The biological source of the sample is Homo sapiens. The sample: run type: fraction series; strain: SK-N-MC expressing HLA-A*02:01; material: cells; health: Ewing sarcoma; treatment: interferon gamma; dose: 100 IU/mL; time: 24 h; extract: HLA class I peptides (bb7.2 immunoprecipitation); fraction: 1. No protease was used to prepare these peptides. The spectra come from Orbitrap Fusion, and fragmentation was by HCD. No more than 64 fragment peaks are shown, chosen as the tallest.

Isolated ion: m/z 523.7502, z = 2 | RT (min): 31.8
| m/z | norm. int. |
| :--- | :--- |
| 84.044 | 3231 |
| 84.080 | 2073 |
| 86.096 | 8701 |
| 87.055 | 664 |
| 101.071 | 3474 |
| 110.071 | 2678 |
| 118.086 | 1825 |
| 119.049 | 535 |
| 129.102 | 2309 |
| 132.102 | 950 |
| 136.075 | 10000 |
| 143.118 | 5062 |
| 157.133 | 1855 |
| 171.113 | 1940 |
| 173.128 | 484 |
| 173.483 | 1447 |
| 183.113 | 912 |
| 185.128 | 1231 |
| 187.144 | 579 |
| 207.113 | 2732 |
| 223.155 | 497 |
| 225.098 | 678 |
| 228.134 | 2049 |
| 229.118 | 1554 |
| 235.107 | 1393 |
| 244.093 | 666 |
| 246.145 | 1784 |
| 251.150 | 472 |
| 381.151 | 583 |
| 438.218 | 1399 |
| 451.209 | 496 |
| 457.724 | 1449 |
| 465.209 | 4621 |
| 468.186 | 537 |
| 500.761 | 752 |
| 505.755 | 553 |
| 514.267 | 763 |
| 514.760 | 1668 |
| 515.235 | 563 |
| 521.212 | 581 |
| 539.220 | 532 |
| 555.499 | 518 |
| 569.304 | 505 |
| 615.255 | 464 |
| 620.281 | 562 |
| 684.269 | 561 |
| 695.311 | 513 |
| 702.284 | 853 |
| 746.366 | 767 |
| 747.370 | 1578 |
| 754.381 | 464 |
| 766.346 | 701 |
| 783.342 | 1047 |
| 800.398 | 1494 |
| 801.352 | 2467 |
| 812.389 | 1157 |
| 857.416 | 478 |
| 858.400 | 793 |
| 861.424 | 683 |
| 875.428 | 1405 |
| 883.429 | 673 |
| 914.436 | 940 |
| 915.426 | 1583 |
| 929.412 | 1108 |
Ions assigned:
84.044 → Imm-Q-NH3
101.071 → Imm-Q
110.071 → Imm-H
118.086 → y1
136.075 → Imm-Y
207.113 → a2
228.134 → y2-H2O
229.118 → y2-NH3
235.107 → b2
246.145 → y2
381.151 → internal-DQH
465.209 → b8++
468.186 → internal-DQHS
515.235 → parent-NH3++
569.304 → y5
615.255 → b5
684.269 → b6-H2O
702.284 → b6
783.342 → b7-H2O
801.352 → b7
812.389 → y7
883.429 → y8
929.412 → b8
Rank 1: YADQHSVQV
Estimated probability: 99%
Could also be: none in contention
Mods: none; Chemical formula: C45H67N13O16; Error: +2.8 ppm; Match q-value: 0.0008; Source protein: AP-5 complex subunit mu-1 (AP5M1, Q9H0R1); Position in protein: 445-453; Order not fixed by the main ion series: D3-Q4